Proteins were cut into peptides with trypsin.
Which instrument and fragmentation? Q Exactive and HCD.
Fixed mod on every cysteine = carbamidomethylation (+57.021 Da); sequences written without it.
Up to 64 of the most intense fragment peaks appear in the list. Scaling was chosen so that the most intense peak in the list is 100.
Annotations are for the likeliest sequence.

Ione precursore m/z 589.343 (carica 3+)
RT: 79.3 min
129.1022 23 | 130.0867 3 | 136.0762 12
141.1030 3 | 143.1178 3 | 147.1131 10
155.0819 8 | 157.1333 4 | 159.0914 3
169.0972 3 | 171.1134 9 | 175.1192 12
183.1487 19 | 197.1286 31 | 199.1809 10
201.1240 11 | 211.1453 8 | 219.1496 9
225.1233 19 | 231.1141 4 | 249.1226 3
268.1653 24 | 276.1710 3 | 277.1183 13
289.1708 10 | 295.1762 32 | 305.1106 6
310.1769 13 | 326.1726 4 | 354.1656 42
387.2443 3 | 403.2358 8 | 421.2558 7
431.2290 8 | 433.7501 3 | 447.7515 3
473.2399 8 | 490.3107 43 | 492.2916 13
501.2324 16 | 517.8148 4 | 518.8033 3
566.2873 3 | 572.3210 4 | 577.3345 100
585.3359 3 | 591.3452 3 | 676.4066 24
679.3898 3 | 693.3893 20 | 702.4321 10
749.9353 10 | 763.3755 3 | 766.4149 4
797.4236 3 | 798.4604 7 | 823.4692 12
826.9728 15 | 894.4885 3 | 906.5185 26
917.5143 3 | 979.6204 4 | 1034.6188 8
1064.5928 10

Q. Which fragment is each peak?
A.
ion	m/z
y5++	295.18
y8+	906.52
b3+	268.17
y12++	693.39
y15++	826.97
y4+	492.29
y1+	175.12
b10+	1064.59
y6+	702.43
y13++	749.94
b2+	171.11
y9+	1034.62
y3+	421.26
y14++	798.46
y9++	517.81
y5-NH3+	572.32
a2+	143.12
b9+	917.51
y10++	591.35
b6+	585.34

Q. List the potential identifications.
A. LGPLGFFKGFIPAFVR 0.99

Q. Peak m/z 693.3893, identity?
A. m/z 693.3893 is assigned as y12++, that is, the last 12 residues (GFFKGFIPAFVR), charge 2+.